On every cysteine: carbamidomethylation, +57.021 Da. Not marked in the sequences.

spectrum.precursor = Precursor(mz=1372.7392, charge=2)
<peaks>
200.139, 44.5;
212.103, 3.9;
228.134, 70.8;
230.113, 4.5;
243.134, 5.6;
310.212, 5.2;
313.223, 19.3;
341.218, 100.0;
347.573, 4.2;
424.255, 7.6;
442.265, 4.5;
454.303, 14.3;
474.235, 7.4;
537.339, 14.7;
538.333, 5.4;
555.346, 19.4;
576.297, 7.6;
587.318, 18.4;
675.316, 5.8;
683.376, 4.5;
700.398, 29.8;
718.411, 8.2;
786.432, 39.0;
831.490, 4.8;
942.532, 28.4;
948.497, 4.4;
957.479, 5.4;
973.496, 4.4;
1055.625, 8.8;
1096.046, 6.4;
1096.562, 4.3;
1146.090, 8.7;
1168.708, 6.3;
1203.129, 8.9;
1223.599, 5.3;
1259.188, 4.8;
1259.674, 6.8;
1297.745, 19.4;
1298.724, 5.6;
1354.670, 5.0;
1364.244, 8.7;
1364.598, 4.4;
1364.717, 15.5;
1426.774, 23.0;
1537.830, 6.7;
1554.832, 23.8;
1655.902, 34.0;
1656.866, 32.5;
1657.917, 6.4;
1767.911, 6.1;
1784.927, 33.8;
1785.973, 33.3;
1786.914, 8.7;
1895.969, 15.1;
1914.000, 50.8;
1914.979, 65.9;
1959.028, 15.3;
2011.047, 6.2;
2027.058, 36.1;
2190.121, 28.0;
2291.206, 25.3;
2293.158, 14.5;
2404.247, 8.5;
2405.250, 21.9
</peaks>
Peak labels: y5 (576.297), y7 (786.432), y8 (942.532), y9 (1055.625), y10 (1168.708), y11 (1297.745), y12 (1426.774), y13 (1554.832), y14 (1655.902), y15 (1784.927), y16 (1914.000), y16++ (957.479), y17 (2027.058), y18 (2190.121), y19 (2291.206), y19++ (1146.090), y20 (2404.247), y21++ (1259.188), b2 (228.134), b3 (341.218), b4 (454.303), b5 (555.346), b6 (718.411), b7 (831.490), b16 (1959.028), y13-NH3 (1537.830), y15-NH3 (1767.911), y16-H2O (1895.969), y16-H2O++ (948.497), b5-H2O (537.339), b5-NH3 (538.333), b6-H2O (700.398), a2 (200.139), a3 (313.223), precursor-NH3++ (1364.244), int(TQ-H2O) (212.103), int(TQ) (230.113), int(IE) (243.134), y20 iso1 (2405.250)
Candidate: NLILTYIEETQEEILRPLTQAEK
Confidence: confident
Close rivals: nothing close
Elemental formula: C122H202N30O41
Error: -0.2 ppm
Explained intensity: 74%
Bond coverage: 16 of 22
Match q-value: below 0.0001
Source protein: ATP-dependent clp protease ATP-binding subunit (clpC, A0A6B9XNB8)
Taxon: Phaeodactylum tricornutum
Measured neutral mass: 2743.464 Da
Residues whose order the peaks leave open: N1-L2, P17-L18, T19-K23

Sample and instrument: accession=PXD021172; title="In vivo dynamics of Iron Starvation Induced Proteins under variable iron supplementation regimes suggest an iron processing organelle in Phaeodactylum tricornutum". Species sampled: Phaeodactylum tricornutum. Conditions of this sample: material: cells. Peptides were generated by digestion with trypsin. Tandem mass spectra were obtained on Q Exactive Plus.